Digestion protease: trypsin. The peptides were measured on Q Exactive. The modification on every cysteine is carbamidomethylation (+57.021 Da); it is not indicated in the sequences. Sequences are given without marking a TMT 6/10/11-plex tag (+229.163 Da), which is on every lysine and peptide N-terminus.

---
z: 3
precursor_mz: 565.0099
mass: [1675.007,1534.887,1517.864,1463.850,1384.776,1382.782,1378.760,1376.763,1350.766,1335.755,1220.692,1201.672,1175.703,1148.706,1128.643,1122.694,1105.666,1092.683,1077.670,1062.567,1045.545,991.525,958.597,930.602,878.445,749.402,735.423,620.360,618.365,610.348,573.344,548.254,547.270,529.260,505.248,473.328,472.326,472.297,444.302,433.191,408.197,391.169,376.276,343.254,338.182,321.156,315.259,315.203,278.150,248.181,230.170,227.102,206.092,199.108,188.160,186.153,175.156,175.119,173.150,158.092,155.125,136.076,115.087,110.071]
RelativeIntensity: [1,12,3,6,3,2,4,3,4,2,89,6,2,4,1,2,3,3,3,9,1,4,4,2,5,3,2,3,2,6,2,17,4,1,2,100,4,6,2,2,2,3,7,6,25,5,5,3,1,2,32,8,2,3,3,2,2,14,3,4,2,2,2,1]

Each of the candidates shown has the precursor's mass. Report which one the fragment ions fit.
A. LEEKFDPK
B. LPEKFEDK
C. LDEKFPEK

Option A.

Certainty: 0.99
What each peak is:
376.276 y1
473.328 y2
735.423 y4
1092.683 y5
1350.766 y7
343.254 b1
472.297 b2
958.597 b4
1105.666 b5
1220.692 b6
315.259 a1
444.302 a2
573.344 a3
930.602 a4
1077.670 a5
620.360 int KFD
749.402 int EKFD
230.170 whole tag